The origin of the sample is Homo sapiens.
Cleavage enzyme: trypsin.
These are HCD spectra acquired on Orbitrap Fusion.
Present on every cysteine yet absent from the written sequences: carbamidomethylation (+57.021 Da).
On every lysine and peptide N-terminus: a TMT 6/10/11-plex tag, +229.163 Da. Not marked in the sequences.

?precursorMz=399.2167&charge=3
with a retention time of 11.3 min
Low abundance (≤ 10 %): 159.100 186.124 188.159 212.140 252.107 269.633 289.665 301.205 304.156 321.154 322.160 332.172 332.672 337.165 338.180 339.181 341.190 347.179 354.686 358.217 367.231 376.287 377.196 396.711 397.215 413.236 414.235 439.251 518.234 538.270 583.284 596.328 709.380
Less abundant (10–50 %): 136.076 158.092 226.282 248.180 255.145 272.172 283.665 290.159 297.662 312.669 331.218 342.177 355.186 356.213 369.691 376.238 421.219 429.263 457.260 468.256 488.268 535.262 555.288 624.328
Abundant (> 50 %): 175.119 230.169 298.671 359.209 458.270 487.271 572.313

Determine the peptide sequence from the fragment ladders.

The precursor m/z of 399.2167 at charge 3+ translates to a neutral mass of 1194.628 Da.

For the y series, read from the C-terminus and start from water plus a proton (19.018):
y1 175.119: +156.101 = R
y2 272.172: +97.053 = P
y(n) 458.270: +186.098 = a gap consistent with W, or S + V
y(n) 572.313: +114.043 = N
y(n) 709.380: +137.067 = H
The whole peptide (MH+) lies 486.26 above the last y ion, matching a gap consistent with C(+57.02) + P, or E + Q, after taking off the terminal +229.16

Reading the b ions from the N-terminus, with a proton (1.007) as the start:
b1 359.209: +358.202 = E with the terminal +229.16
b2 487.271: +128.062 = Q
b3 624.328: +137.057 = H

The steps fix EQHN{186.098}PR, where a mass stands for residues that they leave open.

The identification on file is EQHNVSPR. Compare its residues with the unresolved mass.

The gap of 186.098 is VS, calculated 186.100.
Whole peptide: calculated 1194.631 Da, measured 1194.628.

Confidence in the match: 99%
Marked peaks: 175.119 y1, 272.172 y2, 458.270 y4, 572.313 y5, 709.380 y6, 355.186 y6++, 359.209 b1, 487.271 b2, 624.328 b3, 312.669 b3++, 369.691 b4++, 158.092 y1-NH3, 255.145 y2-NH3, 341.190 y3-H2O, 342.177 y3-NH3, 555.288 y5-NH3, 304.156 b3-NH3++, 331.218 a1, 596.328 a3, 252.107 int. HN, 230.169 whole tag